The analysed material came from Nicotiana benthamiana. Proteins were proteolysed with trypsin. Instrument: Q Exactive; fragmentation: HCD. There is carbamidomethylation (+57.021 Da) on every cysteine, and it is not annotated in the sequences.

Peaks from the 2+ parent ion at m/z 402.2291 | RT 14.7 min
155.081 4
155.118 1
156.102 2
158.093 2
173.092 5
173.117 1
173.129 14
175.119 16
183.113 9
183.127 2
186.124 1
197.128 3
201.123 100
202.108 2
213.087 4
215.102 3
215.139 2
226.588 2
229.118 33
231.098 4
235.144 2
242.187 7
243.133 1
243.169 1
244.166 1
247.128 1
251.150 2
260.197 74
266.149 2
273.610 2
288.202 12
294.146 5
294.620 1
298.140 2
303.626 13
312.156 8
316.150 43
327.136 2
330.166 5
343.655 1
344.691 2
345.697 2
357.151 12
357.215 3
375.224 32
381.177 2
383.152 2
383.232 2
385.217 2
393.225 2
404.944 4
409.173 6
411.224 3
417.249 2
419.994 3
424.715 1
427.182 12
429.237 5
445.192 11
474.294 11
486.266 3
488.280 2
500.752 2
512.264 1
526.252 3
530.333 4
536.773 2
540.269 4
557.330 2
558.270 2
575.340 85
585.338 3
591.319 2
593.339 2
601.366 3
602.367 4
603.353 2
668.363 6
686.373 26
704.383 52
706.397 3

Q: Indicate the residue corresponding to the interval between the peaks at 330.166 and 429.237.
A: Peak-to-peak difference 99.071; matches valine (V), residue mass 99.068.

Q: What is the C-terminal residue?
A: That is lysine (K).

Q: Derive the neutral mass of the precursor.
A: Evaluating 2 × (m/z − 1.00728) gives 802.444 Da.

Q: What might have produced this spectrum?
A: VETVDLK (confident, 99%)

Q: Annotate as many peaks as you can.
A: 260.20 -> y2; 375.22 -> y3; 474.29 -> y4; 575.34 -> y5; 704.38 -> y6; 229.12 -> b2; 330.17 -> b3; 429.24 -> b4; 242.19 -> y2-H2O; 243.17 -> y2-NH3; 357.22 -> y3-H2O; 557.33 -> y5-H2O; 686.37 -> y6-H2O; 312.16 -> b3-H2O; 411.22 -> b4-H2O; 526.25 -> b5-H2O; 201.12 -> a2; 393.23 -> precursor-H2O 2+; 213.09 -> internal-ET-H2O; 215.10 -> internal-VD; 231.10 -> internal-ET; 298.14 -> internal-TVD-H2O; 316.15 -> internal-TVD; 445.19 -> internal-ETVD